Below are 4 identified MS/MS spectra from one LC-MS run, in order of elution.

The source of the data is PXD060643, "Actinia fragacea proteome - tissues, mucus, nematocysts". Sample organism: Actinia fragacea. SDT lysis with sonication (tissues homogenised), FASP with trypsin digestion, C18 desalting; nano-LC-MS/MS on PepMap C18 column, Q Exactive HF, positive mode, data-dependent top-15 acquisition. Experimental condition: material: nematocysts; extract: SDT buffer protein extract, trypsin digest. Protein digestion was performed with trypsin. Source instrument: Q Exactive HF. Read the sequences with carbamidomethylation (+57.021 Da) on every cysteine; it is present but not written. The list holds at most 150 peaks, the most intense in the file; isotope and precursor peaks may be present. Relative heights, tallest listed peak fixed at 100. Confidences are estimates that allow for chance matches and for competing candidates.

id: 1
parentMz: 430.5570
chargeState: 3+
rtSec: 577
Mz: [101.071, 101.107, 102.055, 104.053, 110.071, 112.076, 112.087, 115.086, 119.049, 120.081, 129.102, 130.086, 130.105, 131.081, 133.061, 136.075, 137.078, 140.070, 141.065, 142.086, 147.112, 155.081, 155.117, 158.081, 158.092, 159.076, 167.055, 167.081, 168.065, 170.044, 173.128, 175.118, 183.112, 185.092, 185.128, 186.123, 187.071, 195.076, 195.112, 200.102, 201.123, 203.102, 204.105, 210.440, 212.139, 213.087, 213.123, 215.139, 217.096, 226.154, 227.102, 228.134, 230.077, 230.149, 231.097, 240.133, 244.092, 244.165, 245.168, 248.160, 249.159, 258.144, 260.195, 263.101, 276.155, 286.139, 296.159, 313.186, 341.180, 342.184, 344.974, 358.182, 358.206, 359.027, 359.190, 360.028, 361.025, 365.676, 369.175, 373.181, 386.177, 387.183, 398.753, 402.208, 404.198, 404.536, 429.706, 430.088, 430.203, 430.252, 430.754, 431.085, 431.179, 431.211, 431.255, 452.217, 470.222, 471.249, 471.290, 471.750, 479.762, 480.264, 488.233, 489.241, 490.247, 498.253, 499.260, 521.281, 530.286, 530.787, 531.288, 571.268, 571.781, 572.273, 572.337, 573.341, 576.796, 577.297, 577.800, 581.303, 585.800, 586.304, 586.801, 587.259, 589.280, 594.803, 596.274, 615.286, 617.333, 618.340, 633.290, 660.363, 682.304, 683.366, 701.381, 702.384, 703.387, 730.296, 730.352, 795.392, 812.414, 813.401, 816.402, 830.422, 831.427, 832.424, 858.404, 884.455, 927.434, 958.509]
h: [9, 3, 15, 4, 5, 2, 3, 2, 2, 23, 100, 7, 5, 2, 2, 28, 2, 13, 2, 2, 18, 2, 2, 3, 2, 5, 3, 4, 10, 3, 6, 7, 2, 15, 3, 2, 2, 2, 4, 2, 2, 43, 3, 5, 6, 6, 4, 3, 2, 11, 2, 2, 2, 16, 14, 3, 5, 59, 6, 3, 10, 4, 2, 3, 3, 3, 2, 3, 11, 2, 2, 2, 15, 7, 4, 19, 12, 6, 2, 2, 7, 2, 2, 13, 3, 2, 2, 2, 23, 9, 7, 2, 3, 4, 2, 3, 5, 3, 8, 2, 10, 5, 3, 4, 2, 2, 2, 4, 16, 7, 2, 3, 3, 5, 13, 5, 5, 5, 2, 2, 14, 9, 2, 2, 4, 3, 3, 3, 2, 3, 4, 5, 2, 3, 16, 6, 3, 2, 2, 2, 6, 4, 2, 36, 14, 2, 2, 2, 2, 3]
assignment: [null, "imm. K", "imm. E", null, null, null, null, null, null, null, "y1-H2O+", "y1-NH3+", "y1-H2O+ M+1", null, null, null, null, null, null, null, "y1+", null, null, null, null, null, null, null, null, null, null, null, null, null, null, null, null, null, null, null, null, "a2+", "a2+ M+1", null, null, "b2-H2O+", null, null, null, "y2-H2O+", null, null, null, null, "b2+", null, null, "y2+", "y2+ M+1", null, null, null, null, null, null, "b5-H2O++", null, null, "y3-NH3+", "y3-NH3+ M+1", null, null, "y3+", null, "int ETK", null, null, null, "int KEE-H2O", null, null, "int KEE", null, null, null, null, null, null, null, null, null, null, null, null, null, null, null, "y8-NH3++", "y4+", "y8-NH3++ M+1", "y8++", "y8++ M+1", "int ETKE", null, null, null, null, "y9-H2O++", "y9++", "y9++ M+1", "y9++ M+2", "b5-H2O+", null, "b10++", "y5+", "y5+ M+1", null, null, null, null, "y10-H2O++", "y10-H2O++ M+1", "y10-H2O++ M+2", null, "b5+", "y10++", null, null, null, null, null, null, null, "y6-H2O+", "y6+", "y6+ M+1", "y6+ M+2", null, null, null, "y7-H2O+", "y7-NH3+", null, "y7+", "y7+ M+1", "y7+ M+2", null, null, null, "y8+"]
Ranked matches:
1) TETKEETLNPK (confidence 99%)
Intensity explained: 54% | Precursor neutral mass: 1288.649 Da | Residues the ladder does not order: none

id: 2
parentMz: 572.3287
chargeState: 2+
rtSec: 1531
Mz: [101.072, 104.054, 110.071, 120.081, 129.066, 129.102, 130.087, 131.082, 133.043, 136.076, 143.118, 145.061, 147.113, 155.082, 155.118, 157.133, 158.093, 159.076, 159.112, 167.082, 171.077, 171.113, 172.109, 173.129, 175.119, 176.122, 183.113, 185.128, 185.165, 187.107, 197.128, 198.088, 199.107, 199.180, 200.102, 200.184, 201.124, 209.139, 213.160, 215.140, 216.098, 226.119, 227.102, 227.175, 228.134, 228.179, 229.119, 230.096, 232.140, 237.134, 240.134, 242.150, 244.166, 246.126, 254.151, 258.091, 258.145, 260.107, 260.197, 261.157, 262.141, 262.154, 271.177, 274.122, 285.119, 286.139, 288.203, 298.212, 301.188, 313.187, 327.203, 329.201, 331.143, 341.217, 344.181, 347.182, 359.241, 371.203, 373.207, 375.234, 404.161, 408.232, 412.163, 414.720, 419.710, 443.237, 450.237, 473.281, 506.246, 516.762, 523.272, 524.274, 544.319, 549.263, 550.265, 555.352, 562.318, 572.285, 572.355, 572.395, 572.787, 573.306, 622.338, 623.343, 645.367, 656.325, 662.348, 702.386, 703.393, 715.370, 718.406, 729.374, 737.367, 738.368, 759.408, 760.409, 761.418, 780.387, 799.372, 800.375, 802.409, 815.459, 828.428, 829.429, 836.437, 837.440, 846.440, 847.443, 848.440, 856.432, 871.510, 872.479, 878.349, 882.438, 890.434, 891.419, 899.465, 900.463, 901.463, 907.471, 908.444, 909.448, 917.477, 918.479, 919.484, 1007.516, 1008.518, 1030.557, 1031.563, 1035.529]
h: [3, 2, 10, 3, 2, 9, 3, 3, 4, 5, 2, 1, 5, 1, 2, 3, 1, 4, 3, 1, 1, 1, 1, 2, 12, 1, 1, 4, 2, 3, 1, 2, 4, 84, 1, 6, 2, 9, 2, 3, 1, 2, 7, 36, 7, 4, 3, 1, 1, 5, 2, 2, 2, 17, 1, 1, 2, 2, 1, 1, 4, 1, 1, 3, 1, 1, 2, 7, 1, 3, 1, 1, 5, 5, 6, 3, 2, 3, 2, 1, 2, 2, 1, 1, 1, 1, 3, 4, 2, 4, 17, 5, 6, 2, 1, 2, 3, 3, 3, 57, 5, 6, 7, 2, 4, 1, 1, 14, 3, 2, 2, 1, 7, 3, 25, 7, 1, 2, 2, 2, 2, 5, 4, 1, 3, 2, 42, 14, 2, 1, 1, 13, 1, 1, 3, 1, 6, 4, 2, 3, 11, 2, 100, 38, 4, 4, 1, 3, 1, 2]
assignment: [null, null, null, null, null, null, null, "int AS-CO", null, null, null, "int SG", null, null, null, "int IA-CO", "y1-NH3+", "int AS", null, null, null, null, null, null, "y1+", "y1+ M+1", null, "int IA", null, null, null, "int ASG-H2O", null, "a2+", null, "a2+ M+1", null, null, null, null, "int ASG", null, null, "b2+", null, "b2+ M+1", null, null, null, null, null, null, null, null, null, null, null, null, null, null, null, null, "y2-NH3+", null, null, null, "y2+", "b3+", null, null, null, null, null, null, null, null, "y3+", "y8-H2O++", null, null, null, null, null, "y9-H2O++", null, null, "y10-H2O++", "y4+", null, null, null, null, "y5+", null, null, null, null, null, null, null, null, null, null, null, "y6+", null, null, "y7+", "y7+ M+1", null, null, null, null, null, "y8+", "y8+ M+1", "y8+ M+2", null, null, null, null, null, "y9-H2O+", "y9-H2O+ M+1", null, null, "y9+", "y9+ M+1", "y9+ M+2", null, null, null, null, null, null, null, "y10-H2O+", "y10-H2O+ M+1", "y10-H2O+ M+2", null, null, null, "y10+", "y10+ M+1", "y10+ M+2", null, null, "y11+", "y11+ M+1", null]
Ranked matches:
1) LIASGGTANAIR (confidence 99%)
Intensity explained: 54% | Precursor neutral mass: 1142.643 Da | Residues the ladder does not order: none
Probably co-isolated: VSGCGSMQAVDVPGHGR/3 at m/z 571.93, with 187.107 [b2+]; 232.140 [y2+]; 404.161 [b4+]; 523.272 [y5+]; 622.338 [y6+]; 737.367 [y7+]; 836.437 [y8+]; 878.349 [b9+]; 907.471 [y9+]; 1035.529 [y10+]

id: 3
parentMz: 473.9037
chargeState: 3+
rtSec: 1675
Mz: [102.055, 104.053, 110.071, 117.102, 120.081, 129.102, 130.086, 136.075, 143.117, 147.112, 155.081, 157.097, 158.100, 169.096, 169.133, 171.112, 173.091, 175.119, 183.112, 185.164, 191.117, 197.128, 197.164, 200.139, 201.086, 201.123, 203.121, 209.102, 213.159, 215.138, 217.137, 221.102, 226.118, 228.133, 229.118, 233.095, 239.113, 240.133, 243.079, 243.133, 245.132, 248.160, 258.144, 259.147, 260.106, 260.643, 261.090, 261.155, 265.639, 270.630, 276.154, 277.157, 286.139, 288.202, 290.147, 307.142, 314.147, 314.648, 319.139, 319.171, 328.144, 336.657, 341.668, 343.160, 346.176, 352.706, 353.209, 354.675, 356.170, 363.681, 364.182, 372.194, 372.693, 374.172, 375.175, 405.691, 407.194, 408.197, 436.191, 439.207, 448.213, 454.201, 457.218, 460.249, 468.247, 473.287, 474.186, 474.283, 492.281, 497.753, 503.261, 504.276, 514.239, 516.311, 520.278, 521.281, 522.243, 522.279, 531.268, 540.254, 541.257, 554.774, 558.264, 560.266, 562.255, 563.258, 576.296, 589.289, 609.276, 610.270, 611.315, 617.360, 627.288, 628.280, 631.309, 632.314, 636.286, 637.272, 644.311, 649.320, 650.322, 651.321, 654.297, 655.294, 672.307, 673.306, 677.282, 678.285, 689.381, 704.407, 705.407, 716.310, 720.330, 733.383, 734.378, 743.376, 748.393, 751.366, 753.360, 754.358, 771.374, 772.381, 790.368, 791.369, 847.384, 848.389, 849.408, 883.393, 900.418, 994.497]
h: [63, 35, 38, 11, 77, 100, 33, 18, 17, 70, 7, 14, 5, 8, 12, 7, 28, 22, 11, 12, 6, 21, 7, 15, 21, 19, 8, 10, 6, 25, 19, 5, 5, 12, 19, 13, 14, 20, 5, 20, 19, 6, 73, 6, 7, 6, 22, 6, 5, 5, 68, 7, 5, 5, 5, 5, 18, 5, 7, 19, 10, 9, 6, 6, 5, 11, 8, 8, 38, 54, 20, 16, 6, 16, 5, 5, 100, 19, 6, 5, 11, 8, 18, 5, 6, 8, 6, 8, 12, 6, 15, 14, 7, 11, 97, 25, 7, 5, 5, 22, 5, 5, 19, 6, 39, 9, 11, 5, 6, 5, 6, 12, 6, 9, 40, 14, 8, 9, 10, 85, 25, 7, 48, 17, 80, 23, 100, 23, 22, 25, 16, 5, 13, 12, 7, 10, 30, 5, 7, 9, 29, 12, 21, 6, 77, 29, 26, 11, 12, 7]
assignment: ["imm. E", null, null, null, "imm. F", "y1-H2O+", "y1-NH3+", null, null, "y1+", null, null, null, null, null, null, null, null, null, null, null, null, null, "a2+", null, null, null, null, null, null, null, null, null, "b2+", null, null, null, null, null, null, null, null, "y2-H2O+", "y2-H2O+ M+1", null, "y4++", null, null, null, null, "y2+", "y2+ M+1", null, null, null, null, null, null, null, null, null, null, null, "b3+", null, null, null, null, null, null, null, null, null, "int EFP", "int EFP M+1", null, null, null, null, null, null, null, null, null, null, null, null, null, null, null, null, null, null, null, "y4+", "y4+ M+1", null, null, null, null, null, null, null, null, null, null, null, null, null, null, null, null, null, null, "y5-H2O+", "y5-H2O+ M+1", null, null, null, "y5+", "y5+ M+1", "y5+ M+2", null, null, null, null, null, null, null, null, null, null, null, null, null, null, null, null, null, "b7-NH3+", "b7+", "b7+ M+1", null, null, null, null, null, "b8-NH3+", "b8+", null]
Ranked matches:
1) INDDLISEFPEK (confidence 95%)
Intensity explained: 33% | Precursor neutral mass: 1418.689 Da | Residues the ladder does not order: I1-N2, D4-S7, F9-P10

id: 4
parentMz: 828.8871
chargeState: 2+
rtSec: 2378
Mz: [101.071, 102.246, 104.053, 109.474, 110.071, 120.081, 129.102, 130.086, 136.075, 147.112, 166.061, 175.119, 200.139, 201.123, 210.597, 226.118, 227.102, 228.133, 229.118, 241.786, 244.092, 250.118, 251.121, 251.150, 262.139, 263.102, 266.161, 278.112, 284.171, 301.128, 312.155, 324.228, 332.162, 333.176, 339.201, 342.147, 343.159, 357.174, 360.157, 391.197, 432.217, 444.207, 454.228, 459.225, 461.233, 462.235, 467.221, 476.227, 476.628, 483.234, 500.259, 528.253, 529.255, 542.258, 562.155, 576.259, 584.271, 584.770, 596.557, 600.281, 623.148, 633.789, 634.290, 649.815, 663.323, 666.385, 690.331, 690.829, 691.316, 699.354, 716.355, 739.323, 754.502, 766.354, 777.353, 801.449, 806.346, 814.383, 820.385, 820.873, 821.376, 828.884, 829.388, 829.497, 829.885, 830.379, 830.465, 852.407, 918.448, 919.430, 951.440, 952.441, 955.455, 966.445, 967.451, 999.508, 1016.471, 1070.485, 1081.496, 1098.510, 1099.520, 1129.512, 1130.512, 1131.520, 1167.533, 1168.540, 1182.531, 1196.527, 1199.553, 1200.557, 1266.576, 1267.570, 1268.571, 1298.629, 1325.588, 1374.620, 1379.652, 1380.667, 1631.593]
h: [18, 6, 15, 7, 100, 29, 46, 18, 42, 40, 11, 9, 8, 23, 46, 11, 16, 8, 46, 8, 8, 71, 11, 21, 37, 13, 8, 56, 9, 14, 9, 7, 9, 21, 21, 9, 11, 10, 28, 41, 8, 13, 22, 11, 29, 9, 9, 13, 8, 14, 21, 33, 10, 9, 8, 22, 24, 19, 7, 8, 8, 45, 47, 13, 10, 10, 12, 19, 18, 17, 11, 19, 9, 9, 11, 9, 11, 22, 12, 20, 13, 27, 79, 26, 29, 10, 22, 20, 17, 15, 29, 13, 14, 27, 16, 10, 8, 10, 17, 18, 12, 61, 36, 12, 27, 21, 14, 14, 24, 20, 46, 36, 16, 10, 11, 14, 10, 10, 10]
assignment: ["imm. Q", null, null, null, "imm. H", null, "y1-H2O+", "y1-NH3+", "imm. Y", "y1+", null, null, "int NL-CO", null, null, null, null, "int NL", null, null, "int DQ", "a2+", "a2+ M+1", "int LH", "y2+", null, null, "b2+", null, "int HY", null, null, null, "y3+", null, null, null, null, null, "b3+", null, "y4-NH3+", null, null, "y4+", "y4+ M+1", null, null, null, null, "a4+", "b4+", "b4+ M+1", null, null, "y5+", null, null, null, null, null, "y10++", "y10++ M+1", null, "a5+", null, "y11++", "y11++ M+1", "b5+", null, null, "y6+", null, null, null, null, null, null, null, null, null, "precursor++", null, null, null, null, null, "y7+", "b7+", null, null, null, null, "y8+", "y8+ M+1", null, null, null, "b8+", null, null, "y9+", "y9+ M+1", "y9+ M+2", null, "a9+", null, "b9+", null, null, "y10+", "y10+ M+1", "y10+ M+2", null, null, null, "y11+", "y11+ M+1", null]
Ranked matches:
1) NYLHYNLYDQADK (confidence 99%)
Intensity explained: 53% | Precursor neutral mass: 1655.760 Da | Residues the ladder does not order: N1-Y2